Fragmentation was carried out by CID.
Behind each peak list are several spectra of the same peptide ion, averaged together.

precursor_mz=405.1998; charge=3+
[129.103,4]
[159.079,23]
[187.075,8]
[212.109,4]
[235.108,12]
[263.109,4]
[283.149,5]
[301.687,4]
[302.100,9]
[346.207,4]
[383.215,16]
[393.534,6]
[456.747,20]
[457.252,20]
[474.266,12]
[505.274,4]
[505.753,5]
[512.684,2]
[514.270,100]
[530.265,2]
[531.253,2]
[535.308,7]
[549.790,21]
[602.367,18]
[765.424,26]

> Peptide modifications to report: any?
None.

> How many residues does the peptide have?
10 residues in total.

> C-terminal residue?
Residue: lysine (K).

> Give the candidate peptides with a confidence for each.
DADFYKQQAK (prob. 99%)

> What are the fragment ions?
y3+ +QAK: 346.207
y4+ +Q: 474.266
y5+ +K: 602.367
y5++: 301.687
y6+ +Y: 765.424
y6++: 383.215
y7++ +F: 456.747
y8++ +D: 514.270
y9++ +A: 549.790
b2+ +DA: 187.075
b3+ +D: 302.100
y1-H2O+: 129.103
y4-NH3+: 457.252
y8-H2O++: 505.274
y8-NH3++: 505.753
a2+: 159.079
internal-DF-CO: 235.108
internal-DF: 263.109